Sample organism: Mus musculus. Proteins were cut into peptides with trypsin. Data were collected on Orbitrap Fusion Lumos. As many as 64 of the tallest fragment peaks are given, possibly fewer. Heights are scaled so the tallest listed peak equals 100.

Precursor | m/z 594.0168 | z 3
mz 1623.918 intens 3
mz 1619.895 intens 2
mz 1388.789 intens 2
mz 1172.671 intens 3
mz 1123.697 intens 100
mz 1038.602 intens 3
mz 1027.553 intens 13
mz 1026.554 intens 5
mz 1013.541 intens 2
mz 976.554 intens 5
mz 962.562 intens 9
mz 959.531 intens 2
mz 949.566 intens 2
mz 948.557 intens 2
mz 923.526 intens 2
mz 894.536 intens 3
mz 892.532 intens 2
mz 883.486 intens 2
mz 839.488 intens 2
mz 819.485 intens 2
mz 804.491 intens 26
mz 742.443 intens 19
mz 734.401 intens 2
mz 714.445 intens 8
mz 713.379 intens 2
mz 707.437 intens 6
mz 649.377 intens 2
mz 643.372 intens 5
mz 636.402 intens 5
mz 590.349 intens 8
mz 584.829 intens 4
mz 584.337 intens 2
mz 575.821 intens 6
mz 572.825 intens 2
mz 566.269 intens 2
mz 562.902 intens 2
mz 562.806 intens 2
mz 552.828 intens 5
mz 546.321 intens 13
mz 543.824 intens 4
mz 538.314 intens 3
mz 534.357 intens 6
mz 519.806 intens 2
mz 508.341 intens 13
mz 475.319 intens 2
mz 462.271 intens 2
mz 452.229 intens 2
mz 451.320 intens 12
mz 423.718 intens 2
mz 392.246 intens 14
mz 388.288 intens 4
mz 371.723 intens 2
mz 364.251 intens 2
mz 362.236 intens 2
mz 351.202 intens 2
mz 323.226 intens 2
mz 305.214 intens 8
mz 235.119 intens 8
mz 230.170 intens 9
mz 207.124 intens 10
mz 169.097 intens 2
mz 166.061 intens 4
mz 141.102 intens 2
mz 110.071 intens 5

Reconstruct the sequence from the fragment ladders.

The precursor at m/z 594.0168, charge 3+, has a neutral mass of 1779.029 Da.

y series, reading in from the C-terminus, initial value water plus a proton (19.018):
y1 451.320: +432.302 = K(+304.21)
y2 508.341: +57.021 = G
y3 636.402: +128.061 = Q
y4 707.437: +71.035 = A
y5 804.491: +97.054 = P
y7 1038.602: +234.111 = a mass that would fit A + Y, or F + S, or H + P
y 1388.789: +350.187 = residues not identified by this step
Gap from the last y ion to MH+: 391.25 = S with the terminal +304.21

Reading the b ions from the N-terminus, with a proton (1.007) as the start:
b1 392.246: +391.239 = S with the terminal +304.21
b3 546.321: +154.075 = a mass that would fit G + P
b4 643.372: +97.051 = P
b5 742.443: +99.071 = V
b6 839.488: +97.045 = P
b7 976.554: +137.066 = H

What the steps support is (+304.21)-S<154.075>PVPHPAQGK(+304.21); they leave the rest open.

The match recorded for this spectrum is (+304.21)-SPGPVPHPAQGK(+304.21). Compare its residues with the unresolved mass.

The gap of 154.075 is PG, calculated 154.074.
Calculated mass 1779.029 Da; observed 1779.029 Da.

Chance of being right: 99%
Fragment matches:
- y5, 804.491
- b5, 742.443
- b1, 392.246
- b3, 546.321
- y2, 508.341
- y1, 451.320
- a5, 714.445
- intact tag, 305.214
- y4, 707.437
- b7, 976.554
- y3, 636.402
- b4, 643.372
- imm(H), 110.071
- y7, 1038.602
- y11, 1388.789
- a1, 364.251
- b6, 839.488
- y7^2, 519.806
- internal-PGPV, 351.202
- b9^2, 572.825
- a7, 948.557